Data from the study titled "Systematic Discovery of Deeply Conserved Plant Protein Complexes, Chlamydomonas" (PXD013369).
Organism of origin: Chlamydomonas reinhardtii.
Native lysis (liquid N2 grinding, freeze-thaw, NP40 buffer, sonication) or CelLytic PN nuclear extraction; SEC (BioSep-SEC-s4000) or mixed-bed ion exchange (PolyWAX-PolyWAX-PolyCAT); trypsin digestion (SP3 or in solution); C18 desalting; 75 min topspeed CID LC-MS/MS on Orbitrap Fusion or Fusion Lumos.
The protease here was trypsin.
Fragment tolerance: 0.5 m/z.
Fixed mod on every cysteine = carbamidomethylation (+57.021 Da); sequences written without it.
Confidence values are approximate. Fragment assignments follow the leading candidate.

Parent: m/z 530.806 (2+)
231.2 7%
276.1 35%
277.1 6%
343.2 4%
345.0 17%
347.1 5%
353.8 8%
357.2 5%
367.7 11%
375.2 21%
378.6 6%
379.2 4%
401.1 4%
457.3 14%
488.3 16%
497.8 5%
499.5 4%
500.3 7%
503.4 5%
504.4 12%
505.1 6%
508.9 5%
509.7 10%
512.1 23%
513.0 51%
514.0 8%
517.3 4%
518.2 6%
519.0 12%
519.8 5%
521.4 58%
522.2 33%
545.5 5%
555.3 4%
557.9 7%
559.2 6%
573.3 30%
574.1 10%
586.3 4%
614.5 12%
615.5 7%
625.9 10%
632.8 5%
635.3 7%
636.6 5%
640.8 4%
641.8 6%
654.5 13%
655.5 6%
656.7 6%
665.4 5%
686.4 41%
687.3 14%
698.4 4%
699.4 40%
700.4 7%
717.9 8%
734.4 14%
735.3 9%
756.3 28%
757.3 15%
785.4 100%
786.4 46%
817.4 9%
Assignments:
- 785.4: y7
- 521.4: precursor-H2O(2+)
- 786.4: y7 13C
- 686.4: y6
- 276.1: y2 or b2
- 573.3: y5
- 375.2: b3
- 488.3: b4
- 687.3: y6 13C
- 457.3: y8(2+)
- 574.1: y5 13C
- 357.2: b3-H2O
- 555.3: y5-H2O
Match: FKVLPEAEK (confidence 99%)
PTMs: none; Calculated mass: 1059.5964 Da; Share of listed intensity explained: 43%; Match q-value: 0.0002; Protein's organism: Chlamydomonas reinhardtii; Residues whose order the peaks leave open: P5-K9